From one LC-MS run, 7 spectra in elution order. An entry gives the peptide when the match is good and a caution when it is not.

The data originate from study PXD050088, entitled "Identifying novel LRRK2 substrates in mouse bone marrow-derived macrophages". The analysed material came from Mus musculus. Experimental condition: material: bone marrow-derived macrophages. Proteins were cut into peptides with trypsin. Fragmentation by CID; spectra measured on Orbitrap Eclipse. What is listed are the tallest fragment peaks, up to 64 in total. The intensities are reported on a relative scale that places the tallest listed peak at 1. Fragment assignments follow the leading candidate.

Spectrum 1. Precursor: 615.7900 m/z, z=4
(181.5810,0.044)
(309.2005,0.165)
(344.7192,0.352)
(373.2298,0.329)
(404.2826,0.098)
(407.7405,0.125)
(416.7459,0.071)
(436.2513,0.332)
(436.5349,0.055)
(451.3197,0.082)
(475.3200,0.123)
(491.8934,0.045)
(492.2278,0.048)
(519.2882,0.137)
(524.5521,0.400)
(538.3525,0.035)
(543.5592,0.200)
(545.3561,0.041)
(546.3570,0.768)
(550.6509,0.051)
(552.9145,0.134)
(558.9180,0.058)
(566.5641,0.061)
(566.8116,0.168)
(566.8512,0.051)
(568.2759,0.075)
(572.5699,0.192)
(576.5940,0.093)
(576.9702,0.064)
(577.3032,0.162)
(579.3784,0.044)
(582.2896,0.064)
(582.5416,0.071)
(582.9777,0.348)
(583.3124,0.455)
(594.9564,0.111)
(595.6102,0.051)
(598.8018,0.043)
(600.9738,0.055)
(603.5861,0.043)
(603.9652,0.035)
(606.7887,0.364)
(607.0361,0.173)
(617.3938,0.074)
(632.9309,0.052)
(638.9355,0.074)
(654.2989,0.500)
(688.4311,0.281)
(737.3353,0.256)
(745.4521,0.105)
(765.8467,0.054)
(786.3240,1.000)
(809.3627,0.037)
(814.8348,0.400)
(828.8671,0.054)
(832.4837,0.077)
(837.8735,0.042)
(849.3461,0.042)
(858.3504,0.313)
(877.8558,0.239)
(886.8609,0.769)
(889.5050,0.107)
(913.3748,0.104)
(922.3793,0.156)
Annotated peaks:
654.2989 → y11++
436.5349 → y11+++
786.3240 → y13++ +PS(ph)
524.5521 → y13+++
814.8348 → y14++ +G
543.5592 → y14+++
858.3504 → y15++ +S
572.5699 → y15+++
886.8609 → y16++ +G
922.3793 → y17++ +A
638.9355 → y18+++ +A
404.2826 → b1 +(tmtpro)-V
475.3200 → b2 +A
546.3570 → b3 +A
617.3938 → b4 +A
688.4311 → b5 +A
745.4521 → b6 +G
832.4837 → b7 +S
889.5050 → b8 +G
737.3353 → y13-H3PO4++
765.8467 → y14-H3PO4++
809.3627 → y15-H3PO4++
849.3461 → y15-H2O++
837.8735 → y16-H3PO4++
877.8558 → y16-H2O++
913.3748 → y17-H2O++
Possible sequences:
1) (tmtpro)-VAAAAGSGPS(ph)PPC(cam)SPGHDRER (moderate)
2) (tmtpro)-VAAAAGSGPSPPC(cam)S(ph)PGHDRER (very weak)
Protein match: Phosphatidylinositol 4-kinase type 2-alpha (Pi4k2a, Q2TBE6); Protein positions: 38-58

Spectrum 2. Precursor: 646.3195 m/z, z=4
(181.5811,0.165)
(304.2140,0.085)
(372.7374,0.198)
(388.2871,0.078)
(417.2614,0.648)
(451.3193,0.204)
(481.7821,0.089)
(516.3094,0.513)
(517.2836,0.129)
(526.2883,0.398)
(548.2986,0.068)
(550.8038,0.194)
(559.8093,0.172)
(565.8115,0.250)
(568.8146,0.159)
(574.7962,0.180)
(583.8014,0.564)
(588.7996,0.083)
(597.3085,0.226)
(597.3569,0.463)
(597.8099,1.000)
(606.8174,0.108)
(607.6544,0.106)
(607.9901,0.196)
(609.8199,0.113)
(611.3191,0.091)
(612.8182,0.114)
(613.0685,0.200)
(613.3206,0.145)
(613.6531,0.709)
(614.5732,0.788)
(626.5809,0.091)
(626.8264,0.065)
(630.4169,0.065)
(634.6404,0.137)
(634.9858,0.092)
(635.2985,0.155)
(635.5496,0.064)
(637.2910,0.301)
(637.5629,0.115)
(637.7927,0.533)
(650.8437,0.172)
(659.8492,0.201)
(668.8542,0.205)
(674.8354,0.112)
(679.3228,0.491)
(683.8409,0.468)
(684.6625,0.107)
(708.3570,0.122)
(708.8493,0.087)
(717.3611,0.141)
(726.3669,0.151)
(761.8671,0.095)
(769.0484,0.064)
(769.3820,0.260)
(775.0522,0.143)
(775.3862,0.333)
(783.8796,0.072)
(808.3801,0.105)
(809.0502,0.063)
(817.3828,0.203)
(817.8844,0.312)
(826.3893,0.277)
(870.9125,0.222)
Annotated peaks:
451.3193 → y1 +K(tmtpro)
304.2140 → y2++ +R
417.2614 → y4++ +PE
481.7821 → y5++ +E
568.8146 → y7++ +SS
668.8542 → y9++ +AE
726.3669 → y10++ +D
783.8796 → y11++ +D
870.9125 → y13++ +SS
559.8093 → y7-H2O++
659.8492 → y9-H2O++
717.3611 → y10-H2O++
372.7374 → b4-H3PO4++
517.2836 → b7-H3PO4++
574.7962 → b8-H3PO4++
674.8354 → b10-H3PO4++
761.8671 → b12-H3PO4++
826.3893 → b13-H3PO4++
Possible sequences:
1) (tmtpro)-RSLT(ph)SSDDAESSEPERK(tmtpro) (weak)
2) (tmtpro)-RS(ph)LTSSDDAESSEPERK(tmtpro) (very weak)
3) (tmtpro)-RSLTSSDDAESS(ph)EPERK(tmtpro) (very weak)
Protein match: Biorientation of chromosomes in cell division protein 1-like 1 (Bod1l, E9Q6J5); Protein positions: 2887-2903

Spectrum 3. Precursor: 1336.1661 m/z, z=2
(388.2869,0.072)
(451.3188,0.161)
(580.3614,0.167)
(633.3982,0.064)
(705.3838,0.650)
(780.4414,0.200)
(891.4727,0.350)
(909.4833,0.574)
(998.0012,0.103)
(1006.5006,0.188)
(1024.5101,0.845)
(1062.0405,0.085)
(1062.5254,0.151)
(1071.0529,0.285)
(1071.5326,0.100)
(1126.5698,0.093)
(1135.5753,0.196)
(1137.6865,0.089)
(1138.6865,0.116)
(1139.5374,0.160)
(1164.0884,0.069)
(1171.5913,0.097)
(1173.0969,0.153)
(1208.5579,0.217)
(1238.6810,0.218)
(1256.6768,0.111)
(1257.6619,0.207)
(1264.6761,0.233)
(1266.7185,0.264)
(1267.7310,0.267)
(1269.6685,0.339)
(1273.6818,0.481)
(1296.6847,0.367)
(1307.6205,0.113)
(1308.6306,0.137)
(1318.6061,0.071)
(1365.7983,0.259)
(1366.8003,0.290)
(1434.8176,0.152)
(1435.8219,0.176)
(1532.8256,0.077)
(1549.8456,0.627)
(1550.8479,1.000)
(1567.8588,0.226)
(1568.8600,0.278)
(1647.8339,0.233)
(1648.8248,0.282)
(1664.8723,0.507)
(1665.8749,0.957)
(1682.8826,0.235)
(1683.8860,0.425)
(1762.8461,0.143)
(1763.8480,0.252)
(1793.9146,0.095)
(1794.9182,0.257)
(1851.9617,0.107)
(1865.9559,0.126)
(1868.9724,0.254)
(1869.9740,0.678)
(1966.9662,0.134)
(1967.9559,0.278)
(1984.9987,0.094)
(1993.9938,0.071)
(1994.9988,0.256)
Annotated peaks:
451.3188 → y1 +K(tmtpro)
580.3614 → y2 +E
780.4414 → y4 +AE
909.4833 → y5 +E
1024.5101 → y6 +D
1139.5374 → y7 +D
705.3838 → b3 +(tmtpro)-ERD
1137.6865 → b4 +K(tmtpro)
1266.7185 → b5 +E
1365.7983 → b6 +V
1647.8339 → b8 +S(ph)D
1762.8461 → b9 +D
891.4727 → y5-H2O
1006.5006 → y6-H2O
1208.5579 → y8-H3PO4
1307.6205 → y9-H3PO4
1868.9724 → y11-H3PO4
1434.8176 → b7-H3PO4
1549.8456 → b8-H3PO4
1664.8723 → b9-H3PO4
1793.9146 → b10-H3PO4
1993.9938 → b12-H3PO4
1138.6865 → b4 isotope
1267.7310 → b5 isotope
1308.6306 → y9-H3PO4 isotope
1366.8003 → b6 isotope
1435.8219 → b7-H3PO4 isotope
1550.8479 → b8-H3PO4 isotope
1648.8248 → b8 isotope
1665.8749 → b9-H3PO4 isotope
1763.8480 → b9 isotope
Possible sequences:
1) (tmtpro)-ERDK(tmtpro)EVS(ph)DDEAEEK(tmtpro) (very strong)
Explained intensity: 60%; Protein match: Heat shock protein HSP 90-alpha (Hsp90aa1, P07901); Protein positions: 225-238

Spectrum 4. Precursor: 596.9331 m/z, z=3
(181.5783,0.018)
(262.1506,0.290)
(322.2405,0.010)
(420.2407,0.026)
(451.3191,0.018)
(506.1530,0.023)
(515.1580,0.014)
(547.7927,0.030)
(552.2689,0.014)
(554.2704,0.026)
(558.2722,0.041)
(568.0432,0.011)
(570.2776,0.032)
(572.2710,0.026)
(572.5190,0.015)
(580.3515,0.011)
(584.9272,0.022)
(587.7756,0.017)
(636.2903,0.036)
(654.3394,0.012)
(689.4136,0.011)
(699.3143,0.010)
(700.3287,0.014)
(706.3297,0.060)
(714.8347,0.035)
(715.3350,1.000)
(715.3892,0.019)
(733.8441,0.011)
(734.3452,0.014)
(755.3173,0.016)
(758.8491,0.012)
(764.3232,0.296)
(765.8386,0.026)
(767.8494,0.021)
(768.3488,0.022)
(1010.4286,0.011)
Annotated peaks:
262.1506 → y2 +SR
734.3452 → y7
420.2407 → b1 +(tmtpro)-D
654.3394 → b3 +AY
764.3232 → b11++
636.2903 → y12-H3PO4++
715.3350 → b11-H3PO4++
755.3173 → b11-H2O++
758.8491 → b12-H3PO4++
Possible sequences:
1) (tmtpro)-DAYS(ph)SFGSRGDSR (weak)
2) (tmtpro)-DAYSS(ph)FGSRGDSR (very weak)
3) (tmtpro)-DAYSSFGS(ph)RGDSR (very weak)
Protein match: ATP-dependent RNA helicase DDX3X (Ddx3x, Q62167); Protein positions: 67-79

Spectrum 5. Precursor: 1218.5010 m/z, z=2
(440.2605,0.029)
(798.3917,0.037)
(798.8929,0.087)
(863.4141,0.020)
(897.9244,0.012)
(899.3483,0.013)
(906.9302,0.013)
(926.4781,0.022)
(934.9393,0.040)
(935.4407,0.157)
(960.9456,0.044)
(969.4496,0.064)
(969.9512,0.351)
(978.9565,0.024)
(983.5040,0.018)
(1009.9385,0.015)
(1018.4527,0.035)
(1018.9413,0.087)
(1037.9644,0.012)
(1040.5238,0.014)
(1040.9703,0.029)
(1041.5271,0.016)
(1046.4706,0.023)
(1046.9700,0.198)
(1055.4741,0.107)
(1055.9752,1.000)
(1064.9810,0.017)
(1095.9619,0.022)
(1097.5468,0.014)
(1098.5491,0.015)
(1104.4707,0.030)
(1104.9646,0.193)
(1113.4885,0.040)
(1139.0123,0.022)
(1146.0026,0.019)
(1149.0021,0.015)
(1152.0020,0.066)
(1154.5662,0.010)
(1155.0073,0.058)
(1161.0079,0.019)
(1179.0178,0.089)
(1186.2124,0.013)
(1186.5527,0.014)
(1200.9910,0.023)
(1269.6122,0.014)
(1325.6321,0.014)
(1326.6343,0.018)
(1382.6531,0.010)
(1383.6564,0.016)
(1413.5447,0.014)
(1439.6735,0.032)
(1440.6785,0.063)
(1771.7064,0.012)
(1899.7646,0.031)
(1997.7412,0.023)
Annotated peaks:
440.2605 → y4
926.4781 → y9
983.5040 → y10 +G
1040.5238 → y11 +G
1097.5468 → y12 +G
1154.5662 → y13 +G
1325.6321 → y16 +GGG
1382.6531 → y17 +G
1439.6735 → y18 +G
798.3917 → y19++ +R
934.9393 → y22++ +GSE
1104.4707 → y25++ +GDS(ph)
969.4496 → y23-H3PO4++
1055.4741 → y25-H3PO4++
899.3483 → b9-H3PO4
1041.5271 → y11 isotope
1098.5491 → y12 isotope
1326.6343 → y16 isotope
1383.6564 → y17 isotope
Possible sequences:
1) (ac)-ADGDS(ph)GSERGGGGGGGGGPGGFQPAPR (strong)
2) (ac)-ADGDSGS(ph)ERGGGGGGGGGPGGFQPAPR (very weak)
Explained intensity: 15%; Protein match: Transcriptional regulator protein Pur-beta (Purb, O35295); Protein positions: 2-28

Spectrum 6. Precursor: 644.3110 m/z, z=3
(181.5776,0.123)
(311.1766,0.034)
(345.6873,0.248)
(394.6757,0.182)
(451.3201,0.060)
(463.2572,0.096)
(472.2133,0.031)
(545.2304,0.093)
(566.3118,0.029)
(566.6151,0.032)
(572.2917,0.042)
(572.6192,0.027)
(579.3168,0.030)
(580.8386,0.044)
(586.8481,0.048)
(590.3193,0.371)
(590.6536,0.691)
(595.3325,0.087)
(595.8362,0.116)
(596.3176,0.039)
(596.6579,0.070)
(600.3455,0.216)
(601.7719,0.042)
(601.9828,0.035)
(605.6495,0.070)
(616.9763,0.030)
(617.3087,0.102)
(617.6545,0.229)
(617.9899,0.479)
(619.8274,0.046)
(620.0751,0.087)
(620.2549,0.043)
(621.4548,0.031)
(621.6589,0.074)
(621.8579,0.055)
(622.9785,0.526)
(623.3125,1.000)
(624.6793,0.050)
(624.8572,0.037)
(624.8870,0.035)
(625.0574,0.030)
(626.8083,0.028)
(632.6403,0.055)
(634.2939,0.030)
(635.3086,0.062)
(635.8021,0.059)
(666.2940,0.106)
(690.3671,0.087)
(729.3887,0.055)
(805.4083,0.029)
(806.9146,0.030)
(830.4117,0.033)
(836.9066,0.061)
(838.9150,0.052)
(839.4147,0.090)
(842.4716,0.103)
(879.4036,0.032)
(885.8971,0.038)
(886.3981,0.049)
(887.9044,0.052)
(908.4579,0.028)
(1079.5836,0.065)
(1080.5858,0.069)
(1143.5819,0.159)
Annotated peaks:
600.3455 → y6
729.3887 → y7 +E
842.4716 → y8 +L
1143.5819 → y11 +PGM(ox)
572.2917 → y11++
311.1766 → b2++ +(tmtpro)-C(cam)R
394.6757 → b3++ +S(ph)
545.2304 → b6++ +PGM(ox)
601.7719 → b7++ +L
666.2940 → b8++ +E
1079.5836 → y11-CH4SO
690.3671 → b3-H3PO4
345.6873 → b3-H3PO4++
617.3087 → b8-H3PO4++
622.9785 → precursor-CH4SO+++
623.3125 → precursor-CH4SO+++ isotope
1080.5858 → y11-CH4SO isotope
Possible sequences:
1) (tmtpro)-C(cam)RS(ph)PGM(ox)LEPLGSAR (strong)
Explained intensity: 44%; Protein match: Serine/arginine repetitive matrix protein 2 (Srrm2, Q8BTI8); Protein positions: 2082-2095

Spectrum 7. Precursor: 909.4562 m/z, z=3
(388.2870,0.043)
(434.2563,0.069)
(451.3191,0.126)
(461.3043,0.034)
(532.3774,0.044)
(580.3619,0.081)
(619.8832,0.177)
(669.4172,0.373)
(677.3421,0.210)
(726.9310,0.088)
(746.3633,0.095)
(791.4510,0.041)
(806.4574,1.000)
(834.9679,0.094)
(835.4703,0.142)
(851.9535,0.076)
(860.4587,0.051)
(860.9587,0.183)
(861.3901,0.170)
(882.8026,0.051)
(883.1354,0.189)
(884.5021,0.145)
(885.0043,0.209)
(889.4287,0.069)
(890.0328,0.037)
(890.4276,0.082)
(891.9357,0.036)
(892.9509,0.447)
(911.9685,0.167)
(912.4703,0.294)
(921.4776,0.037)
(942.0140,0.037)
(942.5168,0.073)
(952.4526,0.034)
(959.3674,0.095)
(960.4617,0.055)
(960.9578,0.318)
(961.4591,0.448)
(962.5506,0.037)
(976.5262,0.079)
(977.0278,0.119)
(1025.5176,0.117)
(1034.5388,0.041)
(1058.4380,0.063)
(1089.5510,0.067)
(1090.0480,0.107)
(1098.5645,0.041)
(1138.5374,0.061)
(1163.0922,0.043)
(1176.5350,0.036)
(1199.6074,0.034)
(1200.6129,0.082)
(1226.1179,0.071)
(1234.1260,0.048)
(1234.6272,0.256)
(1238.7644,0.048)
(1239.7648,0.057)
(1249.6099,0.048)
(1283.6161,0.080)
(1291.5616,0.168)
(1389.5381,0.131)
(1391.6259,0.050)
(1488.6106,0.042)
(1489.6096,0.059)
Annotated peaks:
451.3191 → y1 +K(tmtpro)
580.3619 → y2 +E
806.4574 → y4 +PE
1238.7644 → y5 +K(tmtpro)
619.8832 → y5++
669.4172 → y6++ +V
726.9310 → y7++ +D
791.4510 → y8++ +E
834.9679 → y9++ +S
884.5021 → y10++ +V
942.0140 → y11++ +D
1025.5176 → y12++ +S(ph)
434.2563 → b1 +(tmtpro)-E
677.3421 → b3 +QD
959.3674 → b5 +S(ph)D
1058.4380 → b6 +V
1389.5381 → b9 +SED
1488.6106 → b10 +V
960.9578 → b11++ +K(tmtpro)
976.5262 → y12-H3PO4++
746.3633 → b4-H3PO4
861.3901 → b5-H3PO4
960.4617 → b6-H3PO4
1176.5350 → b8-H3PO4
1291.5616 → b9-H3PO4
911.9685 → b11-H3PO4++
952.4526 → b11-NH3++
532.3774 → internal VK(tmtpro)
835.4703 → y9++ isotope
885.0043 → y10++ isotope
912.4703 → b11-H3PO4++ isotope
942.5168 → y11++ isotope
961.4591 → b11++ isotope
977.0278 → y12-H3PO4++ isotope
1239.7648 → y5 isotope
1489.6096 → b10 isotope
Possible sequences:
1) (tmtpro)-EQDS(ph)DVSEDVK(tmtpro)PEEK(tmtpro) (very strong)
Explained intensity: 70%; Protein match: SWI/SNF complex subunit SMARCC1 (Smarcc1, P97496); Protein positions: 818-832